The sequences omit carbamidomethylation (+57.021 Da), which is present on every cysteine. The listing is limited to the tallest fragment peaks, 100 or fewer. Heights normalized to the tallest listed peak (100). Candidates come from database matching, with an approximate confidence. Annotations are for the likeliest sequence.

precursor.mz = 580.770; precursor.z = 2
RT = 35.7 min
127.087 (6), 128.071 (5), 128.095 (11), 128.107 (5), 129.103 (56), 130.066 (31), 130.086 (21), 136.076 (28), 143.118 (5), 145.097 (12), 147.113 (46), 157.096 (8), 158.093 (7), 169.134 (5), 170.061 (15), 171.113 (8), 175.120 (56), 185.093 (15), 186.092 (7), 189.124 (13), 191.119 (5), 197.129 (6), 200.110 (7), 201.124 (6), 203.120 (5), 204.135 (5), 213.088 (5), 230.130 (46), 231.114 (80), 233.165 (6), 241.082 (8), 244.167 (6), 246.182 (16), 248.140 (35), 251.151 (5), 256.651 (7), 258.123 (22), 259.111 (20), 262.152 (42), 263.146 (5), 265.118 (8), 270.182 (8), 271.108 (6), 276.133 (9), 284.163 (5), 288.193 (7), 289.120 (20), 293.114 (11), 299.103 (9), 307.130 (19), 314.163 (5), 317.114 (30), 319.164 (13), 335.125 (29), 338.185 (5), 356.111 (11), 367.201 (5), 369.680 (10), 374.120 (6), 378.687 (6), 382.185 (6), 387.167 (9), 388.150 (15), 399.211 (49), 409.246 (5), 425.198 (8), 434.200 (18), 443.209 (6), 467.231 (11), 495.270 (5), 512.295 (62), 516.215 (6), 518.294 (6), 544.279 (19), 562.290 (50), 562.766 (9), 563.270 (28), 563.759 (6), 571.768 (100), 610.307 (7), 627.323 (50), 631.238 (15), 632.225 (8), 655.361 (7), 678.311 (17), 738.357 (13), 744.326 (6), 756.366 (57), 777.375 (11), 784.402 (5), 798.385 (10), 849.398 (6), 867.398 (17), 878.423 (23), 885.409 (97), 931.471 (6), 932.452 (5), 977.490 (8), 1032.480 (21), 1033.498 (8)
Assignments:
175.12  y1 +R
262.15  y2 +S
399.21  y3 +H
512.30  y4 +L
256.65  y4++
627.32  y5 +D
314.16  y5++
756.37  y6 +E
378.69  y6++
885.41  y7 +E
443.21  y7++
1032.48  y8 +F
276.13  b2 +QF
158.09  y1-NH3
382.19  y3-NH3
495.27  y4-NH3
738.36  y6-H2O
369.68  y6-H2O++
867.40  y7-H2O
434.20  y7-H2O++
258.12  b2-H2O
259.11  b2-NH3
387.17  b3-H2O
388.15  b3-NH3
516.22  b4-H2O
631.24  b5-H2O
632.23  b5-NH3
744.33  b6-H2O
248.14  a2
571.77  precursor-H2O++
251.15  int LH
338.19  int LHS
356.11  int EED-H2O
374.12  int EED
Potential peptides: {"QFEEDLHSR": "very strong, 99%"}
Mods: none
Elemental formula: C49H73N15O18
Share of listed intensity explained: 46%
Cleavages seen: 8 of 8

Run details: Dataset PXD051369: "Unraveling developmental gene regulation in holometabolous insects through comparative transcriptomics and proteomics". Sample source (organism): Bombyx mori. Conditions of this sample: material: whole animal; time: pupa, day 3 post-pupation; stage: pupa. Cleavage enzyme: trypsin. The fragmentation method was HCD, and the measurements were made on Orbitrap Exploris 480.